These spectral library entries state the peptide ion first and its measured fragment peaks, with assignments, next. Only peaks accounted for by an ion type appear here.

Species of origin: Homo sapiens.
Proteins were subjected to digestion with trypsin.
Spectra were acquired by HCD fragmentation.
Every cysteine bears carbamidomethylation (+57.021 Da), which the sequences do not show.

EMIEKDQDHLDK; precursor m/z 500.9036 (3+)
(494.900 100) (parent-18^3)
(564.268 71) (y9^2)
(555.263 69) (y9-18^2)
(129.102 68) (y1-18)
(870.392 54) (y7)
(620.812 45) (y10^2)
(147.112 32) (y1)
(262.138 30) (y2)
(130.086 28) (y1-17)
(233.095 18) (a2)
(668.794 17) (b11-18^2)
(110.071 15) (immonium H)
(677.793 12) (b11^2)
(738.344 11) (y6-17)
(512.287 11) (y4)
(490.740 11) (y8-18^2)
(256.645 10) (y4^2)
Confidence: 99%

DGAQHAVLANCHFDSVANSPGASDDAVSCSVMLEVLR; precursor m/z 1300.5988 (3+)
(1905.892 100) (y18)
(1193.598 93) (y10)
(580.245 88) (b6)
(1363.709 80) (y12)
(853.377 57) (b16-17^2)
(1680.790 57) (y15)
(679.314 57) (b7)
(803.344 54) (b15-18^2)
(175.119 51) (y1)
(509.209 43) (b5)
(852.876 42) (b16-18^2)
(760.437 40) (y6)
(1293.662 36) (y11 isotope)
(1292.662 36) (y11)
(954.417 36) (b18^2)
(861.883 36) (b16^2)
(812.343 34) (b15^2)
(897.403 34) (b17^2)
(792.396 33) (b8)
(481.214 33) (a5)
(1593.739 31) (y14)
(516.311 28) (y4)
(543.205 26) (int(PGASDD))
(863.430 26) (b9)
(768.835 25) (b14^2)
(552.249 25) (a6)
(387.271 23) (y3)
Confidence: 99%

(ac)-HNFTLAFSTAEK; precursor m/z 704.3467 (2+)
(152.082 100) (a1)
(695.343 67) (parent-18^2)
(294.120 46) (b2)
(147.113 44) (y1)
(1228.622 38) (y11)
(1114.574 35) (y10)
(726.356 31) (b6)
(180.077 30) (b1)
(129.102 29) (y1-18)
(276.155 25) (y2)
(120.081 24) (immonium F)
(967.510 23) (y9)
(347.191 23) (y3)
(258.145 21) (y2-18)
(535.271 20) (y5)
(276.109 19) (b2-18)
(753.375 16) (y7)
(682.340 15) (y6)
(130.087 12) (y1-17)
(110.072 12) (immonium H)
(102.055 10) (immonium E)
(266.127 10) (a2)
Confidence: 99%

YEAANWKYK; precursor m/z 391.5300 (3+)
(136.076 100) (immonium Y)
(129.102 18) (y1-18)
(265.118 15) (a2)
(147.113 13) (y1)
(310.176 11) (y2)
(130.086 10) (y1-17)
(496.259 9) (y8-18^2)
(624.350 9) (y4)
(115.087 9) (int(AA-28))
(159.092 9) (immonium W)
(440.737 8) (y7^2)
(738.393 8) (y5)
(405.219 7) (y6^2)
(438.271 6) (y3)
(809.432 6) (y6)
(143.082 5) (int(AA))
(369.701 4) (y5^2)
(102.055 4) (immonium E)
(293.114 4) (b2)
(186.088 4) (int(AN))
(721.367 3) (y5-17)
Confidence: 99%

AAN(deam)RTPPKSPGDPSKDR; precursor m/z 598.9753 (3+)
(602.325 100) (y5)
(436.216 54) (y8^2)
(871.426 43) (y8)
(837.456 25) (b8)
(175.119 21) (y1)
(462.748 19) (b9^2)
(270.108 17) (int(PGD))
(958.457 17) (y9)
(306.658 16) (b6^2)
(515.256 16) (b5)
(924.487 14) (b9)
(479.733 14) (y9^2)
(301.666 13) (y5^2)
(774.372 13) (y7)
(717.350 11) (y6)
(597.298 11) (b12^2)
(323.207 9) (int(PPK))
(414.210 8) (b4)
(226.155 7) (int(PK))
(906.470 7) (b9-18)
(115.086 7) (a2)
(505.273 7) (y4)
(355.185 6) (b7^2)
(357.141 6) (int(SPGD))
(359.180 6) (y6^2)
(896.495 5) (a9)
(292.661 5) (y5-18^2)
(640.834 5) (y12^2)
(155.081 5) (int(PG))
Confidence: 99%